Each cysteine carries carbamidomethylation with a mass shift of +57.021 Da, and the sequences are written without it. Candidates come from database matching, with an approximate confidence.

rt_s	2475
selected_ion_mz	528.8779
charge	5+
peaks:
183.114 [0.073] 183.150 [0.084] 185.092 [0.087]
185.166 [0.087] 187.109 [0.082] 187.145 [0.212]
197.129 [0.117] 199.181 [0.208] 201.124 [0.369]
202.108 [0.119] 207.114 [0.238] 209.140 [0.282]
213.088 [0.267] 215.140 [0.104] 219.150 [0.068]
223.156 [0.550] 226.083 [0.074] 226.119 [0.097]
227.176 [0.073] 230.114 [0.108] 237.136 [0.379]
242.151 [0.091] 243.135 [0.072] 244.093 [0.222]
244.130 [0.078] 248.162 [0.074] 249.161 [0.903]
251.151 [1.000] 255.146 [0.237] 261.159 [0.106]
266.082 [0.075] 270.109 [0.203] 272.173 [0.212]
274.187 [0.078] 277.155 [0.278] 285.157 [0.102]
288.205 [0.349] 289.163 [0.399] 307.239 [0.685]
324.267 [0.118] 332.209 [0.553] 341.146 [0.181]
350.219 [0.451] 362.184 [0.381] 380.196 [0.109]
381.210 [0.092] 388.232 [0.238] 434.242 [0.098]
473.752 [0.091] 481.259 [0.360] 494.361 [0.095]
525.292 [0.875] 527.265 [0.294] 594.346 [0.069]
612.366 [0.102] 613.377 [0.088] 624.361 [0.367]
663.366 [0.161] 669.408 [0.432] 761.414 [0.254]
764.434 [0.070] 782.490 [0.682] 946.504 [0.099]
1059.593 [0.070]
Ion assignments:
y3	289.16
y4	388.23
y5	525.29
y6	624.36
y7	761.41
y7 2+	381.21
y9	946.50
y9 2+	473.75
y10	1059.59
b2	251.15
b3	350.22
b4	481.26
b5	594.35
b3-H2O	332.21
b6-H2O	663.37
a2	223.16
internal-GPD	270.11
internal-PDQ	341.15
Suggested sequence: HLVMLSFGPDQLQDLGQHVHVGGR
Confidence in the match: 0.90
Modified residues: none
Calculated mass: 2639.3391 Da
Error: +5.3 ppm
Bonds covered: 11 of 23
Precursor neutral mass: 2639.353 Da

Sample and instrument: Sample from Homo sapiens. Experimental condition: material: urinary exosomes. The digesting enzyme was trypsin. Precursor fragmentation: HCD.